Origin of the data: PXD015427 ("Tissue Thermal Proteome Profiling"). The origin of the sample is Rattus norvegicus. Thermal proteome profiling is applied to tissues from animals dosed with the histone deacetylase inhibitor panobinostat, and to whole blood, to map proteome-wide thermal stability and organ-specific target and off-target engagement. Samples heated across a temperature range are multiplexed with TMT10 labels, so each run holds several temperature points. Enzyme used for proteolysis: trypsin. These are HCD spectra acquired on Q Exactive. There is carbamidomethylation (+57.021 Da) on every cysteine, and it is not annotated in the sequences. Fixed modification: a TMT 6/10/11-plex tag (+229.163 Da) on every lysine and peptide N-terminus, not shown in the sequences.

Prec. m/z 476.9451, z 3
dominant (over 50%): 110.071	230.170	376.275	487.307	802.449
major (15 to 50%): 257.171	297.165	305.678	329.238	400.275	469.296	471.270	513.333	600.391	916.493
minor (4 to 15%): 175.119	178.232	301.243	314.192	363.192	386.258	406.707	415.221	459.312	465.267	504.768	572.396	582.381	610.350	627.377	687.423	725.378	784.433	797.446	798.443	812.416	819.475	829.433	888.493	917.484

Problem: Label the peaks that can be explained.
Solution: 376.28 y1; 487.31 b3; 230.17 tag ion; 110.07 imm. H; 802.45 b6; 257.17 y2^2+; 400.28 b2; 329.24 b1; 471.27 precursor-17^3+; 513.33 y2; 916.49 b7; 600.39 b4; 305.68 y3-17^2+; 469.30 b3-18; 301.24 a1; 687.42 b5; 627.38 y3; 314.19 y3^2+; 459.31 a3; 572.40 a4; 406.71 y5-17^2+; 812.42 y5-17; 888.49 a7; 582.38 b4-18; 725.38 y4-17; 415.22 y5^2+; 784.43 b6-18; 610.35 y3-17; 829.43 y5; 363.19 y4-17^2+

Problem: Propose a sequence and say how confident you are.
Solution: VASLSDNHK (0.99)

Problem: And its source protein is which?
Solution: m-AAA protease-interacting protein 1, mitochondrial (Maip1, Q6AY04), residues 183 to 191.

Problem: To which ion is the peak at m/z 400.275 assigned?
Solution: The annotation at m/z 400.275 is b2, which stands for the first 2 residues (VA), charge 1+.

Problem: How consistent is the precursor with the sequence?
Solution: The theoretical m/z is 476.9452, which gives an error of -0.2 ppm.

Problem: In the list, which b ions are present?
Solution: b1, b2, b3, b4, b5, b6 and b7.